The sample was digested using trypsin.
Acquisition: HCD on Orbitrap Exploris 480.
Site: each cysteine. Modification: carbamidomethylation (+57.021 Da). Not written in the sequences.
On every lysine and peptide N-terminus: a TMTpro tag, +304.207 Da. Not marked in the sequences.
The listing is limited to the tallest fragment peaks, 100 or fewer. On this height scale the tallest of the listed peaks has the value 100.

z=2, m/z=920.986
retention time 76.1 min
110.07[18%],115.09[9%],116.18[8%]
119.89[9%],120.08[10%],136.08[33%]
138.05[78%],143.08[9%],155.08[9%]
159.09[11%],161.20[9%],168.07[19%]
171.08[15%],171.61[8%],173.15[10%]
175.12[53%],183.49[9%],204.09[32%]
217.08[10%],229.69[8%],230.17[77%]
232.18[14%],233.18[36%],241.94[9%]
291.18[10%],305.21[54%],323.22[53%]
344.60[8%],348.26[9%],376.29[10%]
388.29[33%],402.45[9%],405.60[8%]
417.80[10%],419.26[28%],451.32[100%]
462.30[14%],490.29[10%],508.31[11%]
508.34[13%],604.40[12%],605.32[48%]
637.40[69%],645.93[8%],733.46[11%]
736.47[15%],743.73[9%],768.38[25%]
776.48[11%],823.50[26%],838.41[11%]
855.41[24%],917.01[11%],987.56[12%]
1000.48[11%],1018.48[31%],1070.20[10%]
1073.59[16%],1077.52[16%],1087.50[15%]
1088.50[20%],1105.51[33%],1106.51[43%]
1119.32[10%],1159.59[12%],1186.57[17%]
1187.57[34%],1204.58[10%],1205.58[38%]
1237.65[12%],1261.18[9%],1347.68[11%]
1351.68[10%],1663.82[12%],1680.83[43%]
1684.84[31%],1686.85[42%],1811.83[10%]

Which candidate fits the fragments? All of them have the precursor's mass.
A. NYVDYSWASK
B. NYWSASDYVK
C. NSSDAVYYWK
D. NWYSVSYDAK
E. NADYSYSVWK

Answer: E
Totals of matched b and y ions: 2 for A, 3 for B, 4 for C, 4 for D and 14 for E.

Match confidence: secure
Fragment ions: 136.08 -> Y immonium; 159.09 -> W immonium; 305.21 -> intact tag; 419.26 -> b1; 451.32 -> y1; 462.30 -> a2; 490.29 -> b2; 605.32 -> b3; 637.40 -> y2; 736.47 -> y3; 768.38 -> b4; 823.50 -> y4; 855.41 -> b5; 1000.48 -> b6-H2O; 1018.48 -> b6; 1073.59 -> y6; 1077.52 -> a7; 1087.50 -> b7-H2O; 1088.50 -> b7-H2O M+1; 1105.51 -> b7; 1106.51 -> b7 M+1; 1186.57 -> b8-H2O; 1204.58 -> b8; 1351.68 -> y8